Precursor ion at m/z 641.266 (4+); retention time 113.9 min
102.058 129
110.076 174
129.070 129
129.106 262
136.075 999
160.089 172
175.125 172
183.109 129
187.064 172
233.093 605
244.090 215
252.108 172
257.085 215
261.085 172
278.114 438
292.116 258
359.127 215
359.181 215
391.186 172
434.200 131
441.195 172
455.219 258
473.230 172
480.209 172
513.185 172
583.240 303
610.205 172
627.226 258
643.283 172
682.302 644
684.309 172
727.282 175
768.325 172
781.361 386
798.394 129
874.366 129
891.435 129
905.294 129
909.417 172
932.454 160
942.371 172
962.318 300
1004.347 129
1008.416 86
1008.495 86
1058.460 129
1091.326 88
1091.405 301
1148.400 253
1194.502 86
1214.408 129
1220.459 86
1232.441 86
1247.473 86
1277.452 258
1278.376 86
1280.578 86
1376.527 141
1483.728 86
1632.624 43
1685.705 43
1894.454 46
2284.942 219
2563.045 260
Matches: {"YNPSM(ox)HNVVQVGEGDYNSC(gsh)K": 0.35}
Precursor neutral mass: 2561.035 Da
Fragment assignments: imm Y 136.075, b6-CH4SO 682.302, b2 278.114, y7 1091.405, y9 1277.452, y18 2284.942, b2-NH3 261.085, b8²⁺ 480.209, b8-NH3 942.371, y10 1376.527, b9 1058.460, y13-NH3 1685.705

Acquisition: The sample: organism: Hordeum vulgare; strain: Golden Promise; material: embryo; extract: phosphopeptide enrichment (HAMMOC, titania). Digestion: trypsin. Instrument | TripleTOF 5600.